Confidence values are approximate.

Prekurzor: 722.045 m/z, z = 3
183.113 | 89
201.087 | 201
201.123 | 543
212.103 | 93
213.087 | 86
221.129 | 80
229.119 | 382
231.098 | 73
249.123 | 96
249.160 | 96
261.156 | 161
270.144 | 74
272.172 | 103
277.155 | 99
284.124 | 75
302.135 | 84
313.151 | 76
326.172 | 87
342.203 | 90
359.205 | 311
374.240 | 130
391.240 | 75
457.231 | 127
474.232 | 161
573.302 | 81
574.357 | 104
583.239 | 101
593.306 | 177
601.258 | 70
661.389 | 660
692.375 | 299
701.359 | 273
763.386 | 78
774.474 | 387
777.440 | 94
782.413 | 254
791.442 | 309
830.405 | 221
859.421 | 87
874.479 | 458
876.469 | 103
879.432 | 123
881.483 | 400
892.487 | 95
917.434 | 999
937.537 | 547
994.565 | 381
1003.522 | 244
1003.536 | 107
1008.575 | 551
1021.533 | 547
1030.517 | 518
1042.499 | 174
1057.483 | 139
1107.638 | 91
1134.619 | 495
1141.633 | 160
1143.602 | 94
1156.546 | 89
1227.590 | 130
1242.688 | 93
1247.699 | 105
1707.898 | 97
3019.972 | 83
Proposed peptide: DLLDPNTSSNVAYISSLLNK - confident
Modifications: none | Monoisotopic mass: 2163.1059 Da | Bond coverage: 11 of 19 | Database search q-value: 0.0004 | Protein match: Glucose N-acetyltransferase 1 (GNT1, Q12096) | Residues: 131-150 | Taxon: Saccharomyces cerevisiae | Residues the ladder does not order: D1-L2, P5-N10, S16-L17, N19-K20
Annotated peaks:
* 201.123 = a2
* 229.119 = b2
* 261.156 = y2
* 313.151 = int PNT
* 326.172 = int LDP
* 342.203 = b3
* 374.240 = y3
* 457.231 = b4
* 574.357 = y5
* 601.258 = int PNTSSN
* 661.389 = y6
* 774.474 = y7
* 937.537 = y8
* 1008.575 = y9
* 1057.483 = b10
* 1107.638 = y10
* 1156.546 = b11
* 1227.590 = b12
* 1707.898 = y16
Probable second peptide in the scan: HILNDVVTELISEQVDSPR, charge 3, m/z 722.05; its peaks: y2 272.172, y3 359.205, y4 474.232, y5 573.302, b5 593.306, b6 692.375, y6 701.359, b7 791.442, y7 830.405, b8 892.487, y8 917.434, b9 1021.533, y9 1030.517, b10 1134.619, y10 1143.602, b11 1247.699

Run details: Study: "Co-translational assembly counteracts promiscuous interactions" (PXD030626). The biological source of the sample is Saccharomyces cerevisiae. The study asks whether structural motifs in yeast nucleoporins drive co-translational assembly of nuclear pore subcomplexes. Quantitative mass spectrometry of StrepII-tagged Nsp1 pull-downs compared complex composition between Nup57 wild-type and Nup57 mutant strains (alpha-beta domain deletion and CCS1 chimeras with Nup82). Sample conditions: material: affinity pull-down eluate. The peptides come from proteins digested with trypsin. Run on Orbitrap Fusion Lumos. Where isotope peaks gave a fragment's charge, it was converted to its singly charged m/z.